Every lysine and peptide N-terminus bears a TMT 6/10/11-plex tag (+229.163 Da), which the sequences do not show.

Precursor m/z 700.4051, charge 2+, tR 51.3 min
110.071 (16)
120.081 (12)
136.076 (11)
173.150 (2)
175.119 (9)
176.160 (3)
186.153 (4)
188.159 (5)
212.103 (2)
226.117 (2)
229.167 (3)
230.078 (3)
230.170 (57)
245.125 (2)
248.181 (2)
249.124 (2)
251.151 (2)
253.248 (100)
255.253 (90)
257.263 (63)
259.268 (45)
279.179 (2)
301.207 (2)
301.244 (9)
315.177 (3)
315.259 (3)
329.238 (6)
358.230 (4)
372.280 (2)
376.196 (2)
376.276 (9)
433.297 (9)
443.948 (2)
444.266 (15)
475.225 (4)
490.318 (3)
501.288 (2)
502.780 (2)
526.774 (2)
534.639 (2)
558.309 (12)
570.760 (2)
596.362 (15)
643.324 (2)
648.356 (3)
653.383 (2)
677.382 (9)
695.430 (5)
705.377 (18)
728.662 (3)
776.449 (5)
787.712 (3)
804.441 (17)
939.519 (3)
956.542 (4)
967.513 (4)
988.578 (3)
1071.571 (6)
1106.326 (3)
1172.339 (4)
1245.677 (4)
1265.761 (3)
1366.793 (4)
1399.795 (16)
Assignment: VDGGFVYGK [99%]
Mods: only the fixed ones | Elemental formula: C60[13C]8H104N12[15N]2O17 | Monoisotopic mass: 1398.7913 Da | Bond coverage: 8 of 8 | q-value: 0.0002 | Protein match: Uncharacterized protein (KIW84_012196, A0A9D5BH21) | Residues: 257-265 | Observed mass: 1398.796 Da
Explained peaks: tag ion (230.17), b5 (705.38), b6 (804.44), p (1399.80), y3 (596.36), b2 (444.27), imm(F) (120.08), b4 (558.31), imm(Y) (136.08), y2 (433.30), a5 (677.38), y1 (376.28), a1 (301.24), b1 (329.24), y8 (1071.57), a6 (776.45), y4 (695.43), y7 (956.54), b7 (967.51), y7-17 (939.52), int DGG (230.08), b3 (501.29)

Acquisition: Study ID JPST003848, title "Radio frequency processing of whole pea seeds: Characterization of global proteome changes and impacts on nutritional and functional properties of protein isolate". Sample from Lathyrus oleraceus subsp. oleraceus. Sample conditions: material: seed protein isolate. Enzymatic digestion was performed using trypsin. Instrument = Q Exactive.